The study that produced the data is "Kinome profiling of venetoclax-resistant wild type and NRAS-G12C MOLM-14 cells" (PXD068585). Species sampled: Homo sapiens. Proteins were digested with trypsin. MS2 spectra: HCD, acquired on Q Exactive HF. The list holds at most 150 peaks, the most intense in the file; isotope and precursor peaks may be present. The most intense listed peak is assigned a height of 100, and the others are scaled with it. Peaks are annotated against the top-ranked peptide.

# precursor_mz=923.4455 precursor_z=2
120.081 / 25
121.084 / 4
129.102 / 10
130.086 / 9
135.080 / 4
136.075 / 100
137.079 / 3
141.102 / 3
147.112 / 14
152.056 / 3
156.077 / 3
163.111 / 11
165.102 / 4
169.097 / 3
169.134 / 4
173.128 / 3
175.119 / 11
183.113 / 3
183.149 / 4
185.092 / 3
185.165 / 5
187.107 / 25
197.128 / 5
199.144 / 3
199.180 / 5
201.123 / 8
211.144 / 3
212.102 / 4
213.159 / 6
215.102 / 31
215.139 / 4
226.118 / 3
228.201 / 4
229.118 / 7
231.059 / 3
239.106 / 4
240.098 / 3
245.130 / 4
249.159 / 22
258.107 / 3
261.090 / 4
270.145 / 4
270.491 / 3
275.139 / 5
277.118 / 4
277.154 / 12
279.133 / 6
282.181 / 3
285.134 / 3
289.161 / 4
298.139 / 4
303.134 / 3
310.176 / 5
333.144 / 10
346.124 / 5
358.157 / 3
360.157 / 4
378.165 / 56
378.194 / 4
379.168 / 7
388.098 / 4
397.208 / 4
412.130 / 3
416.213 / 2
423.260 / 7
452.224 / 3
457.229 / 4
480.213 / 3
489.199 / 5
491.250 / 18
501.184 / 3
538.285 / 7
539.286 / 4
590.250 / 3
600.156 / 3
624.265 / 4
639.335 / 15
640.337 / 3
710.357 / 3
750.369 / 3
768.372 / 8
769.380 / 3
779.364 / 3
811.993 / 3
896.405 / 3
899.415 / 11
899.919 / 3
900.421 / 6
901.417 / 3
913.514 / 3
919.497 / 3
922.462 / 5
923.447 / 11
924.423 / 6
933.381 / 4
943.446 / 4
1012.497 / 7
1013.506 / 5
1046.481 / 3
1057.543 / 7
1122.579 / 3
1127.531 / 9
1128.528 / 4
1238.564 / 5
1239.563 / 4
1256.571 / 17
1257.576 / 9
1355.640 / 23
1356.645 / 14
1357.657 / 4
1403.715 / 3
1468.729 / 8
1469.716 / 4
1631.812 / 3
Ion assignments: 136.075 imm(Y), 378.165 b3, 215.102 b2, 187.107 a2, 1355.640 y11, 249.159 int(YI-CO), 491.250 b4, 1256.571 y10, 639.335 y5, 147.112 y1, 1356.645 y11 M+1, 277.154 int(YI), 899.415 y7, 923.447 p²⁺, 129.102 y1-H2O, 1257.576 y10 M+1, 1127.531 y9, 130.086 y1-NH3, 1468.729 y12, 768.372 y6, 201.123 int(VQ(deam)-CO), 423.260 y3, 1012.497 y8, 538.285 y4, 379.168 b3 M+1, 229.118 int(VQ(deam)), 213.159 int(IV), 900.421 y7 M+1, 185.165 int(IV-CO), 489.199 int(Q(deam)DLM), 346.124 int(ETD), 1013.506 y8 M+1, 310.176 y2, 1238.564 y10-H2O, 1128.528 y9 M+1, 1357.657 y11 M+2, 245.130 int(LM), 261.090 int(ME), 1239.563 y10-H2O M+1, 360.157 b3-H2O, 457.229 int(IVQ(deam)D), 539.286 y4 M+1, 901.417 y7 M+2, 769.380 y6 M+1, 640.337 y5 M+1, 137.079 imm(Y) M+1, 750.369 y6-H2O
Peptide matches: {"DVYIVQ(deam)DLMETDLYK": "secure"}
Mods: deamidation on Q6
Calculated mass: 1844.8754 Da
Share of listed intensity explained: 66%
Bond coverage: 13 of 14
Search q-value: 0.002
Neutral mass: 1844.876 Da
Stretches of unproven order: D1-V2